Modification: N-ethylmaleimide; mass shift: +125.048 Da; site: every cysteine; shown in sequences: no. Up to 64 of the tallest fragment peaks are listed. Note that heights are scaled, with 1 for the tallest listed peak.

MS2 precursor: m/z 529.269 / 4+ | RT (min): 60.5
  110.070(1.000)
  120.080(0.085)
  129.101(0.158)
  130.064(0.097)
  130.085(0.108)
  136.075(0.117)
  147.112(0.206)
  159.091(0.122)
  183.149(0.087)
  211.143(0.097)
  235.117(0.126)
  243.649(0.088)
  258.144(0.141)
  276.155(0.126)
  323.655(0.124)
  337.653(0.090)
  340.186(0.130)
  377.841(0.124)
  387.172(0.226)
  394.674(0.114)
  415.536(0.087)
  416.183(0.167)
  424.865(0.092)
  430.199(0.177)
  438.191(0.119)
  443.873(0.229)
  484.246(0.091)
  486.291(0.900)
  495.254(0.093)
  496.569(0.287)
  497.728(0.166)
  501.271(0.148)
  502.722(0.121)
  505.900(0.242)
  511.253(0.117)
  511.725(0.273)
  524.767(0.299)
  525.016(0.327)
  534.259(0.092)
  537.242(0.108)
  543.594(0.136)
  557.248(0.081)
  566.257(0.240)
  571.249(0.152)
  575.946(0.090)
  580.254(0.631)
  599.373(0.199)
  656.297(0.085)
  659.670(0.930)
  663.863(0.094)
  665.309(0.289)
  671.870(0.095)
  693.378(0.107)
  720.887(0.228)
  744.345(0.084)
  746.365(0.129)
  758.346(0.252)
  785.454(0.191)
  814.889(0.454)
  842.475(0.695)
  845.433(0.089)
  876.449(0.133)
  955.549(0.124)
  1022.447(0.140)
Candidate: HPQSSHNSFHLGWLPLEK
Estimated confidence: 0.99
Mods: none
Chemical formula: C97H140N28O26
Calculated mass: 2113.0494 Da
Intensity explained: 78%
Bonds covered: 16 of 17
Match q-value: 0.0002
Precursor neutral mass: 2113.047 Da
Order not fixed by the main ion series: none
Assigned peaks: 147.112 y1, 276.155 y2, 486.291 y4, 243.649 y4²⁺, 599.373 y5, 785.454 y6, 842.475 y7, 663.863 y11²⁺, 720.887 y12²⁺, 876.449 y15²⁺, 659.670 y17³⁺, 235.117 b2, 537.242 b5, 337.653 b6²⁺, 394.674 b7²⁺, 438.191 b8²⁺, 1022.447 b9, 511.725 b9²⁺, 580.254 b10²⁺, 387.172 b10³⁺, 424.865 b11³⁺, 665.309 b12²⁺, 443.873 b12³⁺, 758.346 b13²⁺, 505.900 b13³⁺, 814.889 b14²⁺, 543.594 b14³⁺, 575.946 b15³⁺, 129.101 y1-H2O, 130.085 y1-NH3, 258.144 y2-H2O, 502.722 b9-H2O²⁺, 571.249 b10-H2O²⁺, 524.767 precursor-H2O⁴⁺, 525.016 precursor-NH3⁴⁺, 183.149 int. LP-CO, 211.143 int. LP, 340.186 int. PLE, 110.070 H immonium, 120.080 F immonium, 159.091 W immonium

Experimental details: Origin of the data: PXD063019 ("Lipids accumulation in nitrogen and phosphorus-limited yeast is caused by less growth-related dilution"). The study's record names Yarrowia lipolytica and Rhodotorula toruloides. The sample: strain: IFO0880; material: cells; method: label-free data-dependent acquisition, Orbitrap Fusion Lumos. The sample was digested using trypsin. These are HCD spectra.